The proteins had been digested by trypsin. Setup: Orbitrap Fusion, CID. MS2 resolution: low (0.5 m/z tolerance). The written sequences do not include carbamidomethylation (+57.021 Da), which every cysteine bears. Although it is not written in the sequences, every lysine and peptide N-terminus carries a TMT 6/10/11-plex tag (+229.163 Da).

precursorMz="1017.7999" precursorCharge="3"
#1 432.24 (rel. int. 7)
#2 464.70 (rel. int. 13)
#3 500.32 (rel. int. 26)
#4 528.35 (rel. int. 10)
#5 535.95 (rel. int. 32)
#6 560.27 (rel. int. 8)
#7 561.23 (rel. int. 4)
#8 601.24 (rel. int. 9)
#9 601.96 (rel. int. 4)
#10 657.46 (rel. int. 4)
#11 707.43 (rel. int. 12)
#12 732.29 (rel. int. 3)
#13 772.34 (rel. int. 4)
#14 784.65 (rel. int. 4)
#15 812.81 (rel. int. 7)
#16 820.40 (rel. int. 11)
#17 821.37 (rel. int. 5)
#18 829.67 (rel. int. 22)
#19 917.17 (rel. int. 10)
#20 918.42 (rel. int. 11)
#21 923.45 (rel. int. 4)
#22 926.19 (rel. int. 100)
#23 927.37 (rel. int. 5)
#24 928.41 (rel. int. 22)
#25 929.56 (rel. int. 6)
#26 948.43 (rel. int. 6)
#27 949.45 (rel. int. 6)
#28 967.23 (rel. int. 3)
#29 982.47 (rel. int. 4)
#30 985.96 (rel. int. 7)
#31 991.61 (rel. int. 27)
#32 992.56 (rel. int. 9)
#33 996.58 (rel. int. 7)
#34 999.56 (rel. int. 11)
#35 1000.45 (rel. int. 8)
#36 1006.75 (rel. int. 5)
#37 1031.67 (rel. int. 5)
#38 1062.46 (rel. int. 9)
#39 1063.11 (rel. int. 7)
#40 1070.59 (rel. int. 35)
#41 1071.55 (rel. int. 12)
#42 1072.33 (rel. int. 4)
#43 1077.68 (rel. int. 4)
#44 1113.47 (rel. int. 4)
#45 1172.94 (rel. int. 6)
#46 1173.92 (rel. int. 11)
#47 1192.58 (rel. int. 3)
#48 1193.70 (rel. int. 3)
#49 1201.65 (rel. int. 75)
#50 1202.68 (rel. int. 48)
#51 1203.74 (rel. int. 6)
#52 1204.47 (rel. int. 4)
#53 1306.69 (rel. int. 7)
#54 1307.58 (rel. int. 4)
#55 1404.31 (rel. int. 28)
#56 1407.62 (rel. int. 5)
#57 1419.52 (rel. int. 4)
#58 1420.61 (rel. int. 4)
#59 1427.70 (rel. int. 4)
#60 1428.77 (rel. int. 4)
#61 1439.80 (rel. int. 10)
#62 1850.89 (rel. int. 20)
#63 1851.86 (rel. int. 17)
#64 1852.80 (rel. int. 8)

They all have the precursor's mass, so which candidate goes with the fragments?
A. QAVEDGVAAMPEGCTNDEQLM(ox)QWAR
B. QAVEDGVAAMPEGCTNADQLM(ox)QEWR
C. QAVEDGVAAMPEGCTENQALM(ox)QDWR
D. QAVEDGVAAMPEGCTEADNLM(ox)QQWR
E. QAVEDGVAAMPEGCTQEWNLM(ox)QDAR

Choice A, QAVEDGVAAMPEGCTNDEQLM(ox)QWAR. Ion types: b and y; matched: 24 for A, 20 for B, 19 for C, 17 for D and 18 for E.

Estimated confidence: 99%
What each peak is: y3 at 432.24 | y4 at 560.27 | y5 at 707.43 | y6 at 820.40 | y7 at 948.43 | y8 at 1077.68 | y9 at 1192.58 | y10 at 1306.69 | y11 at 1407.62 | y12^2+ at 784.65 | y13^2+ at 812.81 | y15 at 1850.89 | y15^2+ at 926.19 | y16^2+ at 991.61 | y18^2+ at 1062.46 | b3 at 528.35 | b4 at 657.46 | b5 at 772.34 | b7 at 928.41 | b7^2+ at 464.70 | b8 at 999.56 | b9 at 1070.59 | b9^2+ at 535.95 | b10 at 1201.65 | b10^2+ at 601.24 | b12 at 1427.70 | y15-H2O^2+ at 917.17 | a3 at 500.32 | y4 isotope at 561.23 | y6 isotope at 821.37 | b7 isotope at 929.56 | b8 isotope at 1000.45 | b9 isotope at 1071.55 | b10 isotope at 1202.68 | y10 isotope at 1307.58 | b12 isotope at 1428.77 | y15 isotope at 1851.86